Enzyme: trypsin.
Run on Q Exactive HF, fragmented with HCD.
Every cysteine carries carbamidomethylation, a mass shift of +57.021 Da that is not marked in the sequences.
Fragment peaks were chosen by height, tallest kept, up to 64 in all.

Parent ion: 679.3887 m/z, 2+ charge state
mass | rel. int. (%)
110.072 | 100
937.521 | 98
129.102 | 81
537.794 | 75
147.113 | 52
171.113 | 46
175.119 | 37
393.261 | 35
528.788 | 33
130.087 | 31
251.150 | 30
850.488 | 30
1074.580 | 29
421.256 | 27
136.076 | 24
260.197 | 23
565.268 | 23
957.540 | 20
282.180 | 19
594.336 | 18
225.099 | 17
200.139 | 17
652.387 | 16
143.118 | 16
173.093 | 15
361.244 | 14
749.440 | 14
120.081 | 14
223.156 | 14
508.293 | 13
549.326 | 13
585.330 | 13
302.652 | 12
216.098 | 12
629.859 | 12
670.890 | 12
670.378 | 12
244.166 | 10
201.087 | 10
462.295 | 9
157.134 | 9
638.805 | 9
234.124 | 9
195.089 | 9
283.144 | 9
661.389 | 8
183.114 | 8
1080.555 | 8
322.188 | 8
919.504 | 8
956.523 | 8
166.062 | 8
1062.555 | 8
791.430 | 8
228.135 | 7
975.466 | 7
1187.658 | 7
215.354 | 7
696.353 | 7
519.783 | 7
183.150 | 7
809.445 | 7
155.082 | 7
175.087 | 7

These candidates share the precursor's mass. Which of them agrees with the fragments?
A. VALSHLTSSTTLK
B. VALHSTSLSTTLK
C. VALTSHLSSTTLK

Chosen: B (VALHSTSLSTTLK).

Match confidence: 99%
Fragment ions: imm(H) (110.072); y9 (937.521); y1-H2O (129.102); y10++ (537.794); y1 (147.113); b2 (171.113); a4 (393.261); y10-H2O++ (528.788); y1-NH3 (130.087); internal LH (251.150); y8 (850.488); y10 (1074.580); b4 (421.256); y2 (260.197); y11++ (594.336); internal HS (225.099); a2 (143.118); y3 (361.244); y7 (749.440); internal LH-CO (223.156); b5 (508.293); y5 (549.326); y11-H2O++ (585.330); y12++ (629.859); prec-H2O++ (670.378); y4 (462.295); internal ALH (322.188); y9-H2O (919.504); y11 (1187.658); b8 (809.445)